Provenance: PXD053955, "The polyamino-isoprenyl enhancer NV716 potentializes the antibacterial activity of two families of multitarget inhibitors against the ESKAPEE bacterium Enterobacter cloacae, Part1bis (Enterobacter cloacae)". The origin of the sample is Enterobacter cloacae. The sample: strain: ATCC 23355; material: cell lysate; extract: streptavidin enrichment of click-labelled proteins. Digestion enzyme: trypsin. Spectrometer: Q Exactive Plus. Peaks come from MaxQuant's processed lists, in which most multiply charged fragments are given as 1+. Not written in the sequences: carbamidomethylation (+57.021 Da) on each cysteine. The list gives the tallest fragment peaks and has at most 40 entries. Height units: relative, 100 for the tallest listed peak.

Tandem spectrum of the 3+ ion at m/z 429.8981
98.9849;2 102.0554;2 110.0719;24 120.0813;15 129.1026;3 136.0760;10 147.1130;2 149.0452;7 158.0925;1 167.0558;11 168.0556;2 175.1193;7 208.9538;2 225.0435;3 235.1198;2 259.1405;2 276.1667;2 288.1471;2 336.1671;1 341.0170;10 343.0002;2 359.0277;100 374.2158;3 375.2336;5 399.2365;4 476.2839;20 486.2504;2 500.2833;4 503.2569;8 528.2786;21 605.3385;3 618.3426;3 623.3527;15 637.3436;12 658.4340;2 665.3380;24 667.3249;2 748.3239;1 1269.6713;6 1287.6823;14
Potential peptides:
#1 RLEEHFTVTR: confident
Elemental formula: C56H90N18O17; Theoretical neutral mass: 1286.6731 Da; Mass error: -0.5 ppm; Backbone bonds with an ion: 7 of 9; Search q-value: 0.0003; Observed mass: 1286.672 Da; Order taken from the database: R1-E3
Fragment matches: H immonium 110.0719, b5 665.3380, b4 528.2786, y4 476.2839, F immonium 120.0813, y5 623.3527, precursor 1287.6823, a5 637.3436, y1 175.1193, y3 375.2336, b3 399.2365, a4 500.2833, y5-18 605.3385, E immonium 102.0554, y2 276.1667, y2-17 259.1405, y1-17 158.0925